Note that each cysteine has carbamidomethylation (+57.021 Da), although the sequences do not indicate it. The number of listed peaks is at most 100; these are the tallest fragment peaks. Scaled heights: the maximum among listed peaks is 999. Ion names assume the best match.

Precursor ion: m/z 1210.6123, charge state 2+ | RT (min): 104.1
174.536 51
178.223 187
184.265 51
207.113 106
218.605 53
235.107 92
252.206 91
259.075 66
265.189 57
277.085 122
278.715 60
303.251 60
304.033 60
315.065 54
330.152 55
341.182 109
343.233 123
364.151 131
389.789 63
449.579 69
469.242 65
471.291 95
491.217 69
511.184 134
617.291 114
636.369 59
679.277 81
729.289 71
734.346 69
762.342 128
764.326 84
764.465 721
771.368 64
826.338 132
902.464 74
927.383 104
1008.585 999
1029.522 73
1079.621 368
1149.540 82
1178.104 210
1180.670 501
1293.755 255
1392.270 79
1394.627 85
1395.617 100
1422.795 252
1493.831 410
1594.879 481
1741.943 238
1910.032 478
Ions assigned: y3+ +PVK 343.233, y5+ +GA 471.291, y8+ +PPV 764.465, y10+ +PF 1008.585, y11+ +A 1079.621, y12+ +T 1180.670, y13+ +L 1293.755, y14+ +E 1422.795, y15+ +A 1493.831, y16+ +T 1594.879, y17+ +F 1741.943, y19+ +PA 1910.032, b2+ +AY 235.107, b3+ +E 364.151, b4+ +M[Oxidation] 511.184, b6+ +PA 679.277, b7+ +F 826.338, b8+ +T 927.383, b7-CH4SO+ 762.342, b13-H2O+ 1394.627, a2+ 207.113, EM[Oxidation]-H2O internal 259.075, EM[Oxidation] internal 277.085, PAFTAE internal 617.291
Rank 1: AYEM[Oxidation]PAFTAELTAPFPPVGAPVK (prob. 0.99)
PTMs: oxidation on M4; Precursor mass error: -1.4 ppm; Backbone bonds with an ion: 14 of 22; Source protein: Collagen alpha-1(VIII) chain (COL8A1, P27658); Location: 612-634; Termini: one end was not made by the enzyme

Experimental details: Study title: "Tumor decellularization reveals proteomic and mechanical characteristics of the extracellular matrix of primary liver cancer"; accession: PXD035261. Derived from Homo sapiens. Proteolysis: trypsin. The spectra come from Orbitrap Fusion Lumos, and fragmentation was by HCD.